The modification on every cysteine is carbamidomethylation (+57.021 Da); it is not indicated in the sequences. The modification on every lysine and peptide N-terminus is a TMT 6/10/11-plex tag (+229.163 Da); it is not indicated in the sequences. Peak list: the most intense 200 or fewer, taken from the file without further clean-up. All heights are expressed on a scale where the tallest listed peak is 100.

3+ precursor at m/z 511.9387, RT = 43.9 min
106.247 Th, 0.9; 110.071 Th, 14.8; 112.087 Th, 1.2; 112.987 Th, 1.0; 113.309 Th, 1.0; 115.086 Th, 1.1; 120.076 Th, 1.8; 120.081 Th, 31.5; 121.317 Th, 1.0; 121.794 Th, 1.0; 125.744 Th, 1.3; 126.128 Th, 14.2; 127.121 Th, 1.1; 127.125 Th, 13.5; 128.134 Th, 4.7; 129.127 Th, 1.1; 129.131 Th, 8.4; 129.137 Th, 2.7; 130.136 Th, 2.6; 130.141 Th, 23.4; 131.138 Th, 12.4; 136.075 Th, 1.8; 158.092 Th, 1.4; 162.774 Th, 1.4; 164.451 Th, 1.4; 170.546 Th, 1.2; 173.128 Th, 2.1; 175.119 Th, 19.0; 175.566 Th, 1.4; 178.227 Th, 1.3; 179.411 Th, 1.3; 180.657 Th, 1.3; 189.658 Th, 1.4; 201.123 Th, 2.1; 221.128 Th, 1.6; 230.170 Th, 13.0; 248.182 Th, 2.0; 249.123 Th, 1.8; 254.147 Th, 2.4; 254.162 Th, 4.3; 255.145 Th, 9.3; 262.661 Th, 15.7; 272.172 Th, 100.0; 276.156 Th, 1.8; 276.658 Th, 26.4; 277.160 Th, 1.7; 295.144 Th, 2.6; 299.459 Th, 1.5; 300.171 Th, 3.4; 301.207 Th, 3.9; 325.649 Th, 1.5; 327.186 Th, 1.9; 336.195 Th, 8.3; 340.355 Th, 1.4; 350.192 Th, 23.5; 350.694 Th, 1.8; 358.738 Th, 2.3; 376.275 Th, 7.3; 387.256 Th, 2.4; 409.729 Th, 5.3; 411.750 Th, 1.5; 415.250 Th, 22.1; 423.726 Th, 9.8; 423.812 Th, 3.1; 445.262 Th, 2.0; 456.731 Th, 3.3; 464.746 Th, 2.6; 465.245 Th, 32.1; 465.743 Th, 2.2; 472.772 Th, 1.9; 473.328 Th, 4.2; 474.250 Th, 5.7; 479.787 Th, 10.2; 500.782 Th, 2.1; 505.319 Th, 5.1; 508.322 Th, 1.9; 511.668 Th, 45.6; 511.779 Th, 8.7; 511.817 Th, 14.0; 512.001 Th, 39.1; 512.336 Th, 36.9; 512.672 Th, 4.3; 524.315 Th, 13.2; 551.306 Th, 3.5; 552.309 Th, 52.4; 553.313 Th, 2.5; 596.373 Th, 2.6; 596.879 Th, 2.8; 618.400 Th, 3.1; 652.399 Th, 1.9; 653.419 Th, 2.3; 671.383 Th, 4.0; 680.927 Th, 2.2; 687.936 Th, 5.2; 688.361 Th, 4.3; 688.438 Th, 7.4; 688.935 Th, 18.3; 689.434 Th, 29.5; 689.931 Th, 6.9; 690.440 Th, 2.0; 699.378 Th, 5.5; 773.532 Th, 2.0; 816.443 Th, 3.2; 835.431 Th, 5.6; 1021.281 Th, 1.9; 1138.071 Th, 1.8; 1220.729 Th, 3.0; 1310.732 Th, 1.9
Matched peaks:
m/z 175.119: y1 +R
m/z 272.172: y2 +P
m/z 688.361: y6
m/z 835.431: y7 +F
m/z 301.207: b1 +A
m/z 415.250: b2 +N
m/z 552.309: b3 +H
m/z 276.658: b3 2+
m/z 699.378: b4 +F
m/z 350.192: b4 2+
m/z 423.726: b5 2+ +F
m/z 474.250: b6 2+ +T
m/z 158.092: y1-NH3
m/z 254.162: y2-H2O
m/z 255.145: y2-NH3
m/z 465.245: b6-H2O 2+
m/z 387.256: a2
m/z 524.315: a3
m/z 671.383: a4
m/z 173.128: internal-TV-CO
m/z 201.123: internal-TV
m/z 221.128: internal-FT-CO
m/z 249.123: internal-FT
m/z 295.144: internal-FF
m/z 110.071: imm. H
m/z 112.087: imm. R-NH3
m/z 120.081: imm. F
m/z 230.170: whole tag
m/z 126.128: tag reporter
m/z 127.121: tag reporter
m/z 127.125: tag reporter
m/z 128.134: tag reporter
m/z 129.127: tag reporter
m/z 129.131: tag reporter
m/z 129.137: tag reporter
m/z 130.136: tag reporter
m/z 130.141: tag reporter
m/z 131.138: tag reporter
m/z 277.160: b3 2+ 13C
m/z 350.694: b4 2+ 13C
m/z 465.743: b6-H2O 2+ 13C
m/z 553.313: b3 13C
Candidate peptides: {"ANHFFTVTDPR": "high"}
Calculated monoisotopic mass: 1532.7939 Da
Mass error: +0.3 ppm
Explained intensity: 58%
From protein: Sideroflexin-1 (SFXN1, A0ABI7ZSE8)
Position in protein: 40-50
Organism: Felis catus
Precursor neutral mass: 1532.794 Da

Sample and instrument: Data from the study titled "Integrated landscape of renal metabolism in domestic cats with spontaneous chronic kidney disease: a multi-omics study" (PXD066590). The sample was sourced from Felis catus. Digestion: trypsin. For these measurements the instrument was Orbitrap Fusion Lumos.